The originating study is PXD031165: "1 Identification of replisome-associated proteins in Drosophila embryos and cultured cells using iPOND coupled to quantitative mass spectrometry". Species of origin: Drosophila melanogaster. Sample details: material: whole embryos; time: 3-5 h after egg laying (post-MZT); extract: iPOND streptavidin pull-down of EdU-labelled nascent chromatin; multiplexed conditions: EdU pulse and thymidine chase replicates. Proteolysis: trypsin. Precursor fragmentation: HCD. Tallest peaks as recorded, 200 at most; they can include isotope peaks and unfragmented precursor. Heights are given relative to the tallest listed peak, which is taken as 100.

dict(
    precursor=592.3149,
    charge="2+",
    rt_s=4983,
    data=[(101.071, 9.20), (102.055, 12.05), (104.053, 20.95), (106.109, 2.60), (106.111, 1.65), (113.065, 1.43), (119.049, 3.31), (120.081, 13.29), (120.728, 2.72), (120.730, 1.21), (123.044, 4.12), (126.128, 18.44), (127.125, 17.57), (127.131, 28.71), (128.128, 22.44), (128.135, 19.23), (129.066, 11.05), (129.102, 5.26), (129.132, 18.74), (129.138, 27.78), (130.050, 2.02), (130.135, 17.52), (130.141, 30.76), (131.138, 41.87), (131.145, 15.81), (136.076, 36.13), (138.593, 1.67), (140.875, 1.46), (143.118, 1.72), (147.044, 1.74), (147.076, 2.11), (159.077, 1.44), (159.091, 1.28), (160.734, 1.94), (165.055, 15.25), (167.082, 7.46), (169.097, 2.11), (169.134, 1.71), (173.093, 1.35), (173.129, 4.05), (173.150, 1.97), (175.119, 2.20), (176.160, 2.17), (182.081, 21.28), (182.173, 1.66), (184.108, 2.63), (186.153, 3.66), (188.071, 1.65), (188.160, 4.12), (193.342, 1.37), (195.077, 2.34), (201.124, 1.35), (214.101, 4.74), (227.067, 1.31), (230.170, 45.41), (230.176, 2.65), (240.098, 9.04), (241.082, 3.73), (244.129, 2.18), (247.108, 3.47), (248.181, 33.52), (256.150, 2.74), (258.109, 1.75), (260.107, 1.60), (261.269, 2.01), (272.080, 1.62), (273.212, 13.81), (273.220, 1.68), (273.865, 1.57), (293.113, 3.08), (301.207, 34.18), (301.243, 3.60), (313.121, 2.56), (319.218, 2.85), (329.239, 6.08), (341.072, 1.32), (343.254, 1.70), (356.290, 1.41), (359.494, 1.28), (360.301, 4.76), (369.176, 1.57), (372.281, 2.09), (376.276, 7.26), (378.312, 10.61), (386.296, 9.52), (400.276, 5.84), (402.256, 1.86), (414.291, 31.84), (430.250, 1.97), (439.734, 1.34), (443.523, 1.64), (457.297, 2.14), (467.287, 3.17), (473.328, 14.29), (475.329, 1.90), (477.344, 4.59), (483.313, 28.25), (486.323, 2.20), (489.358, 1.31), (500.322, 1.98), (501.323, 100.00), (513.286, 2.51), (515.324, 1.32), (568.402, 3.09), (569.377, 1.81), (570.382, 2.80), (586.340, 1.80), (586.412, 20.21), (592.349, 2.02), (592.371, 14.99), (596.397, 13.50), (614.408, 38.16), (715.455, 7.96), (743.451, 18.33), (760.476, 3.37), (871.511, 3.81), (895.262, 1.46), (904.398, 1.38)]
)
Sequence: (tmt)-ALSIEQMY (confidence 99%)
PTMs: a TMT 6/10/11-plex tag on the N-terminus
Chemical formula: C50[13C]4H87N10[15N]O16S
Monoisotopic mass: 1182.6158 Da
Matched intensity: 72%
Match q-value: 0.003
Organism: Drosophila melanogaster
Annotation: 101.071 (imm. Q); 102.055 (imm. E); 104.053 (imm. M); 126.128 (tag reporter); 127.125 (tag reporter); 127.131 (tag reporter); 128.128 (tag reporter); 128.135 (tag reporter); 129.132 (tag reporter); 129.138 (tag reporter); 130.135 (tag reporter); 130.141 (tag reporter); 131.138 (tag reporter); 131.145 (tag reporter); 136.076 (imm. Y); 173.129 (internal-LS-CO); 182.081 (y1); 201.124 (internal-LS); 230.170 (intact tag); 240.098 (internal-EQ-H2O); 258.109 (internal-EQ); 260.107 (internal-QM); 273.212 (a1); 301.207 (b1); 313.121 (y2); 386.296 (a2); 414.291 (b2); 473.328 (a3); 483.313 (b3-H2O); 501.323 (b3); 586.412 (a4); 596.397 (b4-H2O); 614.408 (b4); 715.455 (a5); 743.451 (b5); 871.511 (b6)